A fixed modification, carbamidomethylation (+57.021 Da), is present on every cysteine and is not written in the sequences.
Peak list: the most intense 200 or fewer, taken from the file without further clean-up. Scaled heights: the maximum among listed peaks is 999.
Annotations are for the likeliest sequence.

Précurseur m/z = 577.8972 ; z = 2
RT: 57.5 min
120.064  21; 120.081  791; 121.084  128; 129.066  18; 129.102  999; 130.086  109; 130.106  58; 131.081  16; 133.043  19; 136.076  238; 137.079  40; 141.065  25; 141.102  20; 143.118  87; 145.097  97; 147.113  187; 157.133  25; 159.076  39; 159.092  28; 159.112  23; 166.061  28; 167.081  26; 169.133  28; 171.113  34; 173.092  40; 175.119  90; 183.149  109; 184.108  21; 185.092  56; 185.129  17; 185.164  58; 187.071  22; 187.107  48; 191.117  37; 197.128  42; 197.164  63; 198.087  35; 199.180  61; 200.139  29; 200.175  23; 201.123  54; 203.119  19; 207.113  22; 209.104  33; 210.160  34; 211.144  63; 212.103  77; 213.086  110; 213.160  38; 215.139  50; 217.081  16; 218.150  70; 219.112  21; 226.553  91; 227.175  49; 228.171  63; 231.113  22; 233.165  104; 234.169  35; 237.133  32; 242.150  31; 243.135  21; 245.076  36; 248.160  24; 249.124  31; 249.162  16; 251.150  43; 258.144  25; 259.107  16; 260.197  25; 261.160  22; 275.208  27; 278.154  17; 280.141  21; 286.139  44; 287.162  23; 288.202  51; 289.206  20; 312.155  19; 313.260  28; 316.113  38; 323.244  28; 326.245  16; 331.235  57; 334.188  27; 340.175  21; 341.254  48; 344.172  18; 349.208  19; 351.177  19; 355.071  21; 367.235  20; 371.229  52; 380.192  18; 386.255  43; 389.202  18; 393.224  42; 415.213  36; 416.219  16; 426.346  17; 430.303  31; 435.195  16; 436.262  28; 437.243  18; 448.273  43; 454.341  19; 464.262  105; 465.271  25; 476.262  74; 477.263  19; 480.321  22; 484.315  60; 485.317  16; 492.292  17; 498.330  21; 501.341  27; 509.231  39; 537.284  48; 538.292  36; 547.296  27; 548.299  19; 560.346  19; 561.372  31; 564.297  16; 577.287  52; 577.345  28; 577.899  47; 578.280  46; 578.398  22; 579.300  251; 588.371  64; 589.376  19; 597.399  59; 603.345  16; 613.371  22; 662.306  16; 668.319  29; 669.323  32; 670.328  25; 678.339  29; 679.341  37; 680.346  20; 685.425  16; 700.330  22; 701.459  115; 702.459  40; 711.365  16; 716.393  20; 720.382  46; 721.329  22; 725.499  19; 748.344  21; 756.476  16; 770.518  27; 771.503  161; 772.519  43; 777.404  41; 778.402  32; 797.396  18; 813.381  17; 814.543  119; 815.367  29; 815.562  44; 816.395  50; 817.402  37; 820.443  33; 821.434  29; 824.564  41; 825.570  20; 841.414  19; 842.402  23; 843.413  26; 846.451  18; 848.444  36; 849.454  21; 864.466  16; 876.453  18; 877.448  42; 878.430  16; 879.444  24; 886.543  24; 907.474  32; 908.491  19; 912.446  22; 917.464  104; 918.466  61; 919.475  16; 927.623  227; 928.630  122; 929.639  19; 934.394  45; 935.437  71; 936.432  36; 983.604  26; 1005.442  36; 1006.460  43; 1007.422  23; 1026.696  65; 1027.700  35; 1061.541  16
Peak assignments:
y1-H2O	129.102
y9	927.623
y1	147.113
y9+i	928.630
y8	814.543
y7	701.459
y1-NH3	130.086
y2	218.150
y10	1026.696
y6	588.371
b2-NH3	211.144
b2	228.171
y5-NH3	484.315
y1-H2O+i	130.106
y3	331.235
y2-NH3	201.123
int ISAV	371.229
b3	341.254
precursor^2	577.899
b8	824.564
y7+i	702.459
y10+i	1027.700
b2-H2O	210.160
y4	430.303
y2-H2O	200.139
b3-H2O	323.244
a3	313.260
b5-H2O^2	275.208
y5	501.341
int SAV	258.144
a2	200.175
precursor^2+i	578.398
b8+i	825.570
y6+i	589.376
b4	454.341
b7	725.499
y9+2i	929.639
a4	426.346
y5-NH3+i	485.317
int VII	326.245
Suggested sequence: KVIIISAVLAK (0.99)
Error: +0.0 ppm; Bonds covered: 10 of 10; Source protein: DNA repair protein RadA (radA, H9UAM2); Measured neutral mass: 1153.780 Da; Residues whose order the peaks leave open: none

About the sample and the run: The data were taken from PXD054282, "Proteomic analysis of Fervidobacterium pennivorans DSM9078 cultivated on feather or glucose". Sample source (organism): Fervidobacterium pennivorans DSM 9078. Recorded for this sample: strain: DSM 9078; genome: CP003260. Proteolytic enzyme: trypsin. The instrument used was Orbitrap Exploris 480.